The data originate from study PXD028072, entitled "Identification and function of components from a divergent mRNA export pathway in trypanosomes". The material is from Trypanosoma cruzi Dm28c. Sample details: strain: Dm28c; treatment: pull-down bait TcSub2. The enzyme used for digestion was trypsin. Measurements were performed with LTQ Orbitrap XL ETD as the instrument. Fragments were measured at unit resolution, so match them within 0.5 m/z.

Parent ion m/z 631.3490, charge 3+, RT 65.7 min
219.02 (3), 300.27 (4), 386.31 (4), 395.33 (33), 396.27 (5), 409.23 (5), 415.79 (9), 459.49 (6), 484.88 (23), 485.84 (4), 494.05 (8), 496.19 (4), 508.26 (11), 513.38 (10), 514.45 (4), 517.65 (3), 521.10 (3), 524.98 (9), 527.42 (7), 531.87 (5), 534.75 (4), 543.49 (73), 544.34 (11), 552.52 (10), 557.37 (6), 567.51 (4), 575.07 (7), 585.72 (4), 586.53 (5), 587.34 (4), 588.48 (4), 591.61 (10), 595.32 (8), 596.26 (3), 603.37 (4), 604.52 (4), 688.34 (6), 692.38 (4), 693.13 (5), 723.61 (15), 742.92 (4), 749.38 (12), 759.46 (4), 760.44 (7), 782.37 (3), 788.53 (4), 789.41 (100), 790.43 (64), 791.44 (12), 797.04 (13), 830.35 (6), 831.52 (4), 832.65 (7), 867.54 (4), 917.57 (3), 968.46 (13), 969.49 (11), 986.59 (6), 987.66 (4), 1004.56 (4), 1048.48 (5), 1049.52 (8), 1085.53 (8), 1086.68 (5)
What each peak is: y3 +M(ox)SR 409.23, y4 +V 508.26, y6 +AL 692.38, y7 +P 789.41, y7²⁺ 395.33, y10²⁺ +SSV 531.87, y11²⁺ +A 567.51, b2 +FA 219.02, b7 688.34, b8 +A 759.46, b9 +A 830.35, b9²⁺ 415.79, b10 +S 917.57, b11 +S 1004.56, b12²⁺ +V 552.52, b6-H2O 557.37, b11-H2O²⁺ 494.05, b12-H2O²⁺ 543.49, y7 13C 790.43
Top candidate: FAVVSALAASSVPALVM(ox)SR (prob. 99%)
Modifications: oxidation on M17
Elemental formula: C84H142N22O25S
Calculated mass: 1891.0237 Da
Cleavages seen: 10 of 18
From protein: 60S ribosomal protein L4 (TCDM_04279, V5BH60)
Measured neutral mass: 1891.025 Da
Order not fixed by the main ion series: F1-A2, V3-L7, A14-L15, M17-R19